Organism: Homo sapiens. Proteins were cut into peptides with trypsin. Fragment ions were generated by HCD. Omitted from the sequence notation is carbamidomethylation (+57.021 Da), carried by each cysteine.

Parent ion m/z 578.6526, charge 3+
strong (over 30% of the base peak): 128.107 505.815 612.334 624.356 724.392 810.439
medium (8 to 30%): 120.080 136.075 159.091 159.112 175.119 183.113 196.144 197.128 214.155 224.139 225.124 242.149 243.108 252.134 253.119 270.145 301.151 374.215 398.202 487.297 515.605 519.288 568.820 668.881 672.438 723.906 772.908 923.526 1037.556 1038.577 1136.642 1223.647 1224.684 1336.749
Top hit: [+42.0106]-LNQLSVNLWHLAQR - 99%
Calculated mass: 1732.9373 Da; Cleavages seen: 11 of 13; Taxon: Homo sapiens; Observed mass: 1732.936 Da; Stretches of unproven order: L1-N2, A12-Q13
Peak annotations: 128.107 a1, 159.091 imm W, 175.119 y1, 242.149 a2, 243.108 int. NQ, 252.134 b2-H2O, 253.119 b2-NH3, 270.145 b2, 301.151 int. SVN, 374.215 y3, 398.202 b3, 487.297 y4, 519.288 y8^2, 568.820 y9^2, 612.334 y10^2, 624.356 y5, 668.881 y11^2, 723.906 y12-H2O^2, 724.392 y12-NH3^2, 810.439 y6, 923.526 y7, 1037.556 y8, 1136.642 y9, 1223.647 y10, 1336.749 y11